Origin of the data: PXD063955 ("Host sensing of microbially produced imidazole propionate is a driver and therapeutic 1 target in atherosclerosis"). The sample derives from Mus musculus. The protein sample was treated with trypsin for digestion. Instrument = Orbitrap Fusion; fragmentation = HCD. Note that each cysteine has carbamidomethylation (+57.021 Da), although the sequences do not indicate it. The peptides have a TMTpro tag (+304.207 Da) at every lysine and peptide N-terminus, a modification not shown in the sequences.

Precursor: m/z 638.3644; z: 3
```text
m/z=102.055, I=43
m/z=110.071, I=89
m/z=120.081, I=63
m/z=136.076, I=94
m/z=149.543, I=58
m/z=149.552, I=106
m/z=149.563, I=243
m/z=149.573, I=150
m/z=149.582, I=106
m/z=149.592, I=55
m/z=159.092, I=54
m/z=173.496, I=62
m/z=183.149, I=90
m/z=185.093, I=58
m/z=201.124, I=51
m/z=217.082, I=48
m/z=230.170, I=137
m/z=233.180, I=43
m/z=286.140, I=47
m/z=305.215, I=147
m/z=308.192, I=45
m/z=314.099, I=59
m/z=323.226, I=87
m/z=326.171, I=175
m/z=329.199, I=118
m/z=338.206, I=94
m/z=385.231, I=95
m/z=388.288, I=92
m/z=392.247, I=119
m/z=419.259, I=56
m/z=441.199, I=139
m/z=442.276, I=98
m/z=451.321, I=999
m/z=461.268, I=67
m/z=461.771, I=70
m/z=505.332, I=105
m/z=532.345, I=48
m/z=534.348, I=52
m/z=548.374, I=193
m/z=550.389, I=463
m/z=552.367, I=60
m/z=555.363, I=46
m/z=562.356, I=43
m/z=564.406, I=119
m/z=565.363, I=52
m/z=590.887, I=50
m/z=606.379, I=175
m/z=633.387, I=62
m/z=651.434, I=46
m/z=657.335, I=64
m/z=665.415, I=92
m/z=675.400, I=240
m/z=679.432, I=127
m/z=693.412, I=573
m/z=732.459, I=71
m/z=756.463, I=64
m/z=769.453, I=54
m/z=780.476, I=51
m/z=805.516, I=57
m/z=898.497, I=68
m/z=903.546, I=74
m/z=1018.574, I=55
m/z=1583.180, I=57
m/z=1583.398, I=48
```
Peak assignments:
451.321  y1 +K
550.389  y2 +V
679.432  y3 +E
780.476  y4 +T
392.247  b1 +S
505.332  b2 +L
606.379  b3 +T
693.412  b4 +S
903.546  b6 +PL
1018.574  b7 +D
675.400  b4-H2O
665.415  a4
185.093  int(SP)
217.082  int(DT)
286.140  int(TSP)
326.171  int(PLD)
441.199  int(PLDD)
102.055  Imm-E
305.215  intact tag
Peptide call: SLTSPLDDTEVK
P(correct): 0.99
Competing matches: n/a
Mods: only the fixed ones
Mass error: +3.3 ppm
Explained intensity: 51%
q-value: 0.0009
Protein match: Vesicle-associated membrane protein-associated protein B (Vapb, Q9QY76)
Position in protein: 156-167
Species: Mus musculus
Neutral mass: 1912.071 Da
Order taken from the database: P5-L6